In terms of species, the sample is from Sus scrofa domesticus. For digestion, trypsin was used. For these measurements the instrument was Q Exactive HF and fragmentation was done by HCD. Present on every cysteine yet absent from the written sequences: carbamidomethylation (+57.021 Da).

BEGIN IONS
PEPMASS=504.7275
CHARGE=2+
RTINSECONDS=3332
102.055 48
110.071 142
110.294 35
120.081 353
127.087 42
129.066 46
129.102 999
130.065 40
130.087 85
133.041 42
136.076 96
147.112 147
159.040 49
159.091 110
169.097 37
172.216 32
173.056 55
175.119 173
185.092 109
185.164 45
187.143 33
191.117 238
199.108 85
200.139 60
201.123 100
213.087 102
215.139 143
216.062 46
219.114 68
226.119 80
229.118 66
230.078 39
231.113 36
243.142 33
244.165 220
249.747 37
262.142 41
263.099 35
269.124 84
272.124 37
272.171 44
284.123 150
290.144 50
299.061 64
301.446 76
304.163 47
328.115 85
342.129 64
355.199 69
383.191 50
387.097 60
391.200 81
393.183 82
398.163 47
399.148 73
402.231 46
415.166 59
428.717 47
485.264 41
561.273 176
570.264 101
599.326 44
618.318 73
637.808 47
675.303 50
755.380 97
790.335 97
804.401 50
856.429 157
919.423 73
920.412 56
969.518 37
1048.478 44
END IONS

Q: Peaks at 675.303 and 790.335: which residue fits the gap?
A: Observed difference: 115.032. Matching residue: aspartate (D). Residue mass: 115.027.

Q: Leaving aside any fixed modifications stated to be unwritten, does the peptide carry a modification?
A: No, none to report.

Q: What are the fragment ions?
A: 147.112: y1 +K; 262.142: y2 +D; 393.183: y3 +M; 561.273: y5 +PA; 675.303: y6 +N; 790.335: y7 +D; 219.114: b2 +AF; 129.102: y1-H2O; 130.087: y1-NH3; 191.117: a2; 415.166: int. PAMD; 120.081: imm(F)

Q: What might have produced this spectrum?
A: AFDNPAMDK (high, 99%)

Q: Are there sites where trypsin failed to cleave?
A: No.